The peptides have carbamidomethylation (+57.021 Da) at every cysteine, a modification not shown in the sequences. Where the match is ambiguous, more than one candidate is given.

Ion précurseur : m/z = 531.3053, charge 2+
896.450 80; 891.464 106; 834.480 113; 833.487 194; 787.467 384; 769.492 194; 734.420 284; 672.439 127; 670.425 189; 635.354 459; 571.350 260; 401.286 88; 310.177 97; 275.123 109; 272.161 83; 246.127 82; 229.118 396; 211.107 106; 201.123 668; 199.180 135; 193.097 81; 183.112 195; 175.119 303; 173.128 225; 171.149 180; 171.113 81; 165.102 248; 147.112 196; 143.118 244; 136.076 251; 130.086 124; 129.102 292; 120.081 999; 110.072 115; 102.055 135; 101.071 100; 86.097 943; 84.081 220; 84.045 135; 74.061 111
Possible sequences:
* EVVVSM(ox)LLR (prob. 0.99)
Mods: oxidation on M6
Chemical formula: C46H84N12O14S
Theoretical neutral mass: 1060.5951 Da
Matched intensity: 49%
Taxon: Homo sapiens
Measured neutral mass: 1060.596 Da
Order taken from the database: E1-V2, S5-M6
Identified fragments: 84.045 [immonium E-H2O], 86.097 [immonium L/I], 102.055 [a(1)], 175.119 [y(1)], 201.123 [a(2)], 211.107 [b(2)-H2O], 229.118 [b(2)], 310.177 [b(3)-H2O], 401.286 [y(3)], 571.350 [y(5)-CH4SO], 635.354 [y(5)], 670.425 [y(6)-CH4SO], 734.420 [y(6)], 769.492 [y(7)-CH4SO], 833.487 [y(7)], 834.480 [y(7) 13C]

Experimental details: Biological source: Homo sapiens. Mass spectrometer: Q Exactive.